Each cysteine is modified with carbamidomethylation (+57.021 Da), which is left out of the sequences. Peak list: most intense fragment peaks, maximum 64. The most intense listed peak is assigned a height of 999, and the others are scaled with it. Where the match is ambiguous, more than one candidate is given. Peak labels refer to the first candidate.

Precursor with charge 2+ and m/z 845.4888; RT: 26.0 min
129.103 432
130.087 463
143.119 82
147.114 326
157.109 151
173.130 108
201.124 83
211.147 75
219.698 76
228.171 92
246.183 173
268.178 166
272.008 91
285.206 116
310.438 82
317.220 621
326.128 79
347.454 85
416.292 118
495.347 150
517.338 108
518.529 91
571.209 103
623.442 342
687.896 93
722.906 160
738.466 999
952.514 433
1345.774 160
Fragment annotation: b6 (738.47); y3 (317.22); y1-NH3 (130.09); y9 (952.51); y1-H2O (129.10); b5 (623.44); y1 (147.11); y2 (246.18); b2-NH3 (268.18); b13^2 (722.91); b4 (495.35); y4 (416.29); b2 (285.21); int. TV-CO (173.13); y5 (517.34); y2-H2O (228.17); int. TV (201.12); int. PL (211.15)
Likeliest peptide: RKPLKDGNTYTVAVK
Reliability: almost certain, 99%
Modifications: none; Calculated mass: 1688.9574 Da; Matched intensity: 82%; Precursor neutral mass: 1688.963 Da

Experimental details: The specimen is from Homo sapiens. Protease used: trypsin. Ion dissociation was performed by HCD.